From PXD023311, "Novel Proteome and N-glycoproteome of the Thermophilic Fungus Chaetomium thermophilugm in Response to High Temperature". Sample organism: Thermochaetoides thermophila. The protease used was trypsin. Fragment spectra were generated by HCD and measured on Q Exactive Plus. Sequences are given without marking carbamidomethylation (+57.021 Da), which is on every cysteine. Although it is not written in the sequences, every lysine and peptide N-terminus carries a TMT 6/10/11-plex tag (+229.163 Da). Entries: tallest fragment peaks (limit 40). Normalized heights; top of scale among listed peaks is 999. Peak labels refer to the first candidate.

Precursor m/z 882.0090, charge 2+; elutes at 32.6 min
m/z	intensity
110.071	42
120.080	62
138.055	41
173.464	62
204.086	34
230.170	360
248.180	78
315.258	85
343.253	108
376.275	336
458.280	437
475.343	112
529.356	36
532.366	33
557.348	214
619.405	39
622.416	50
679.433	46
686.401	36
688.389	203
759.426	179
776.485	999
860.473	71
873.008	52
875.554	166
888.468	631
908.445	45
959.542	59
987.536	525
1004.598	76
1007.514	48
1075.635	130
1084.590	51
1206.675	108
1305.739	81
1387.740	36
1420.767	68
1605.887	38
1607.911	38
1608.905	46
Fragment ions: y1 +K = 376.275, y2 +V = 475.343, y3 +F = 622.416, y4 +G = 679.433, y5 +P = 776.485, y6 +V = 875.554, y7 +E = 1004.598, y8 +A = 1075.635, y9 +M = 1206.675, y10 +V = 1305.739, y11 +D = 1420.767, b1 +I = 343.253, b2 +D = 458.280, b3 +V = 557.348, b4 +M = 688.389, b5 +A = 759.426, b6 +E = 888.468, b7 +V = 987.536, b8 +P = 1084.590, b11 +GFV = 1387.740, a1 = 315.258, a3 = 529.356, a6 = 860.473, a7 = 959.542, prec-H2O 2+ = 873.008, imm(F) = 120.080, tag ion = 230.170
Interpretation: IDVMAEVPGFVK - 0.99
PTMs: only the fixed ones | Share of listed intensity explained: 90% | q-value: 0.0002 | Species: Chaetomium thermophilum